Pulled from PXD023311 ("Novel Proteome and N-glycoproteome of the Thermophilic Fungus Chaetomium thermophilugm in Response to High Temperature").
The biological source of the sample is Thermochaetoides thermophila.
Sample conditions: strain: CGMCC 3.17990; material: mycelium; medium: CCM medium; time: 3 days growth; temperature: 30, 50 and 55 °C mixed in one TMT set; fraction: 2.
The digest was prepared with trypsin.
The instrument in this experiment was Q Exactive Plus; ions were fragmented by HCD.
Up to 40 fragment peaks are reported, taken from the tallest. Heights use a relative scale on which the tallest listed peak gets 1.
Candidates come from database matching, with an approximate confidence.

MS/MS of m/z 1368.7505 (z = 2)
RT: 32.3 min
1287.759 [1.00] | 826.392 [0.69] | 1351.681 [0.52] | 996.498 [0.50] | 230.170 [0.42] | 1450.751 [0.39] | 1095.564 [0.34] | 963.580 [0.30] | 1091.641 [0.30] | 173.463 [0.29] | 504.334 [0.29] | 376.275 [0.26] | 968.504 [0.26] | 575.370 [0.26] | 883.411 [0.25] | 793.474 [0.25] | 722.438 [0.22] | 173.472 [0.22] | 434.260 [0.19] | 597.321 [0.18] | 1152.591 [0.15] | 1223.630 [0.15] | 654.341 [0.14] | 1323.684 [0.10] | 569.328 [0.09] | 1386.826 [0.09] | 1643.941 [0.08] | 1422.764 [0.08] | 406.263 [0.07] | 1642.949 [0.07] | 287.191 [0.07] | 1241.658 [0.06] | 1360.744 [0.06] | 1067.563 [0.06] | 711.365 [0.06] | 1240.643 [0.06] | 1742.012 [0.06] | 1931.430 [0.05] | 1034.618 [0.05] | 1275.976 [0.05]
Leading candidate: (tmt)-GFYGGNGIVGAQVPVGAGLAFAQK(tmt) (0.90)
Modified residues: a TMT 6/10/11-plex tag on the N-terminus and a TMT 6/10/11-plex tag on K24 | Chemical formula: C121[13C]8H200N30[15N]2O33 | Theoretical neutral mass: 2735.5165 Da | Explained intensity: 51% | Cleavages seen: 17 of 23 | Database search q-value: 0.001 | Protein: Pyruvate dehydrogenase E1 component subunit alpha, mitochondrial (CTHT_0069820, G0SHF3) | Position in protein: 178-201 | Neutral mass: 2735.486 Da
Ion assignments:
1287.759 [1.00] <y11> | 826.392 [0.69] <unassigned> | 1351.681 [0.52] <unassigned> | 996.498 [0.50] <unassigned> | 230.170 [0.42] <intact tag> | 1450.751 [0.39] <unassigned> | 1095.564 [0.34] <unassigned> | 963.580 [0.30] <y7> | 1091.641 [0.30] <y9> | 173.463 [0.29] <unassigned> | 504.334 [0.29] <y2> | 376.275 [0.26] <y1> | 968.504 [0.26] <unassigned> | 575.370 [0.26] <y3> | 883.411 [0.25] <unassigned> | 793.474 [0.25] <y5> | 722.438 [0.22] <y4> | 173.472 [0.22] <unassigned> | 434.260 [0.19] <b2> | 597.321 [0.18] <b3> | 1152.591 [0.15] <unassigned> | 1223.630 [0.15] <unassigned> | 654.341 [0.14] <b4> | 1323.684 [0.10] <unassigned> | 569.328 [0.09] <a3> | 1386.826 [0.09] <y12> | 1643.941 [0.08] <y15 13C> | 1422.764 [0.08] <unassigned> | 406.263 [0.07] <a2> | 1642.949 [0.07] <y15> | 287.191 [0.07] <b1> | 1241.658 [0.06] <unassigned> | 1360.744 [0.06] <unassigned> | 1067.563 [0.06] <unassigned> | 711.365 [0.06] <b5> | 1240.643 [0.06] <unassigned> | 1742.012 [0.06] <y16> | 1931.430 [0.05] <unassigned> | 1034.618 [0.05] <y8> | 1275.976 [0.05] <unassigned>